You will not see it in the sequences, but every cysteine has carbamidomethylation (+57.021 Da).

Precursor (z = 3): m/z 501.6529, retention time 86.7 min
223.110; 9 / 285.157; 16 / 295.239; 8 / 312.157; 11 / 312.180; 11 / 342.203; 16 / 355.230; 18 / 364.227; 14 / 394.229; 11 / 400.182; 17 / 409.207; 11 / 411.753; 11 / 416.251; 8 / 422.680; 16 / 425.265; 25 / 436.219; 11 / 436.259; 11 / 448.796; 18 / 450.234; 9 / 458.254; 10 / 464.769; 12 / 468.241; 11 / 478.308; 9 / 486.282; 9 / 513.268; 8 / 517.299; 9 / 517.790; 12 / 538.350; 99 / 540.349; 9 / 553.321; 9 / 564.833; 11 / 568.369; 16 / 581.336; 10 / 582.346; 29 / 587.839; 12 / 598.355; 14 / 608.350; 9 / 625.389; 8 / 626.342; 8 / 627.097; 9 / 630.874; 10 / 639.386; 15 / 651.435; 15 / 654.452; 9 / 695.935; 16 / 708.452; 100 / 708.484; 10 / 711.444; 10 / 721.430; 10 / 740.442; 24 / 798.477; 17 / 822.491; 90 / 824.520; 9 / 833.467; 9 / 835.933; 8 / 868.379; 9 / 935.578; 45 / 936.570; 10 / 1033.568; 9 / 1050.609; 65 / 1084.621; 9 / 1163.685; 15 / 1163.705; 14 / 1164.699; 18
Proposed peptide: LIILDLNGLLIHR (confidence 0.99)
Molecular formula: C70H123N19O17; Intensity explained: 53%; Cleavages seen: 9 of 12; Measured neutral mass: 1501.937 Da
What each peak is:
223.110; 9 (?) / 285.157; 16 (LNG internal) / 295.239; 8 (?) / 312.157; 11 (?) / 312.180; 11 (y2) / 342.203; 16 (ILD internal) / 355.230; 18 (?) / 364.227; 14 (?) / 394.229; 11 (?) / 400.182; 17 (DLNG internal) / 409.207; 11 (?) / 411.753; 11 (y7(2+)) / 416.251; 8 (?) / 422.680; 16 (?) / 425.265; 25 (y3) / 436.219; 11 (?) / 436.259; 11 (?) / 448.796; 18 (?) / 450.234; 9 (?) / 458.254; 10 (?) / 464.769; 12 (?) / 468.241; 11 (?) / 478.308; 9 (?) / 486.282; 9 (?) / 513.268; 8 (?) / 517.299; 9 (y9-NH3(2+)) / 517.790; 12 (?) / 538.350; 99 (y4) / 540.349; 9 (?) / 553.321; 9 (?) / 564.833; 11 (?) / 568.369; 16 (b5) / 581.336; 10 (?) / 582.346; 29 (y10(2+)) / 587.839; 12 (?) / 598.355; 14 (?) / 608.350; 9 (?) / 625.389; 8 (?) / 626.342; 8 (?) / 627.097; 9 (?) / 630.874; 10 (?) / 639.386; 15 (?) / 651.435; 15 (y5) / 654.452; 9 (?) / 695.935; 16 (?) / 708.452; 100 (y6) / 708.484; 10 (?) / 711.444; 10 (?) / 721.430; 10 (?) / 740.442; 24 (?) / 798.477; 17 (?) / 822.491; 90 (y7) / 824.520; 9 (?) / 833.467; 9 (?) / 835.933; 8 (?) / 868.379; 9 (?) / 935.578; 45 (y8) / 936.570; 10 (?) / 1033.568; 9 (y9-NH3) / 1050.609; 65 (y9) / 1084.621; 9 (?) / 1163.685; 15 (y10) / 1163.705; 14 (?) / 1164.699; 18 (?)

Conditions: The biological material was derived from Adineta vaga. Recorded for this sample: material: whole animal soluble protein extract. Proteins were proteolysed with trypsin. Spectra were acquired on timsTOF Pro.